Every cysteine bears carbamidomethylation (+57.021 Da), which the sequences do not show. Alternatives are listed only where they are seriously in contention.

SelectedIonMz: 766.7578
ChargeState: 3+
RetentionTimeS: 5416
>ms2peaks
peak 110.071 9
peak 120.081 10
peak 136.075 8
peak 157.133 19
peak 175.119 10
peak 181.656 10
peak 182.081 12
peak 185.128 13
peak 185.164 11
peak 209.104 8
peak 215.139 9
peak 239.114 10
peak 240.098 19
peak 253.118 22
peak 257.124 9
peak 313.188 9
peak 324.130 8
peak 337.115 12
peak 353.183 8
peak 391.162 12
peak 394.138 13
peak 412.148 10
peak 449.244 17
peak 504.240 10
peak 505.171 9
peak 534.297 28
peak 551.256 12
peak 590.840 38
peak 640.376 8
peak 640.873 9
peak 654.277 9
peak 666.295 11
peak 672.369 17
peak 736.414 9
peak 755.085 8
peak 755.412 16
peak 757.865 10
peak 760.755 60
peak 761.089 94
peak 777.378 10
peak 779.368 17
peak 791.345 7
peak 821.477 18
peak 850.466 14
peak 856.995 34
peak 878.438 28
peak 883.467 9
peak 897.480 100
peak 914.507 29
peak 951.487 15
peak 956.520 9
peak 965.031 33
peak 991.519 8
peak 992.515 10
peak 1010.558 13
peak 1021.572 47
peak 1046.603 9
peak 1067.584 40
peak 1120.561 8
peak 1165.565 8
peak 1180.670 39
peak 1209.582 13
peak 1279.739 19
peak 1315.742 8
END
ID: QQLTDAAVRPATPVYQALSIR [0.99]
Mods: none; Chemical formula: C101H168N30O31; Cleavages seen: 10 of 20; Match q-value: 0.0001; From protein: Trehalose-binding lipoprotein LpqY (lpqY, P9WGU9); Position in protein: 413-433; Taxon: Mycobacterium tuberculosis
Matched peaks:
y1	175.119
y7	850.466
y9	1046.603
y12	1315.742
y13(2+)	736.414
y15(2+)	821.477
y16(2+)	856.995
y17(2+)	914.507
y18(2+)	965.031
y19(2+)	1021.572
b2	257.124
y18-17(2+)	956.520
b2-18	239.114
b2-17	240.098
b3-17	353.183
prec-18(3+)	760.755
prec-17(3+)	761.089
internal AL-28	157.133
internal AL	185.128
internal LT	215.139
internal QAL	313.188
internal PVYQAL	672.369
immonium Y	136.075

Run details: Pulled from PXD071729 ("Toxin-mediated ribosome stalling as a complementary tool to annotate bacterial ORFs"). The biological source of the sample is Mycobacterium tuberculosis H37Rv. The proteins had been digested by trypsin. The data come from Orbitrap Eclipse.